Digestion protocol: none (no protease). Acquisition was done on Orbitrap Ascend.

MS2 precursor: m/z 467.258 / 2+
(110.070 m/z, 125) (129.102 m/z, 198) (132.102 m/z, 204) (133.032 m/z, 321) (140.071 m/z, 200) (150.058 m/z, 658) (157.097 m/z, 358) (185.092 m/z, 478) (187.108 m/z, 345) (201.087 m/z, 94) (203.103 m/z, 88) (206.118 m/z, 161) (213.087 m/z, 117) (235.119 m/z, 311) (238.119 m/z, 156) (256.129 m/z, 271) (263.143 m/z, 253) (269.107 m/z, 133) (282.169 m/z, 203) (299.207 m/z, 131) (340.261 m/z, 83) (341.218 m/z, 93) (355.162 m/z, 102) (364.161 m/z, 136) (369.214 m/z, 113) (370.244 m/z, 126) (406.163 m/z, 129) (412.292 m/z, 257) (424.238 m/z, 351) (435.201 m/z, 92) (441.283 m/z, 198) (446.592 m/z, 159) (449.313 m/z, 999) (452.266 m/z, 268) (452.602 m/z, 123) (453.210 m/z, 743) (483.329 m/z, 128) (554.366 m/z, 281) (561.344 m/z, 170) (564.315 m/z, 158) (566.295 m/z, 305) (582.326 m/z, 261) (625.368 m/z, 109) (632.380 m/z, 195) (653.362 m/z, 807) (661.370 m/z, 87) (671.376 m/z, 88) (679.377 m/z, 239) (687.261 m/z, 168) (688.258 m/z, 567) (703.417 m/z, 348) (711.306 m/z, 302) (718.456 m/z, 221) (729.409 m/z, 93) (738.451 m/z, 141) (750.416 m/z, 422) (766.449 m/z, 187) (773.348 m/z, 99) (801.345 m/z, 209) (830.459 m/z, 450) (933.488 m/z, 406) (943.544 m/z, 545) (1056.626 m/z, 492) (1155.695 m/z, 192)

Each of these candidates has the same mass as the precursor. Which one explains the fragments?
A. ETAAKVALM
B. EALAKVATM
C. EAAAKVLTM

A = ETAAKVALM. Matched b and y ions stand at 6 for A, 2 for B and 2 for C.

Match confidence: confident, 99%
Assignments: 653.36 b7-H2O, 150.06 y1, 703.42 y7, 582.33 b6-H2O, 263.14 y2, 632.38 y6, 766.45 b8-H2O, 561.34 y5, 213.09 b2-H2O, 355.16 b4-H2O, 203.10 a2, 671.38 b7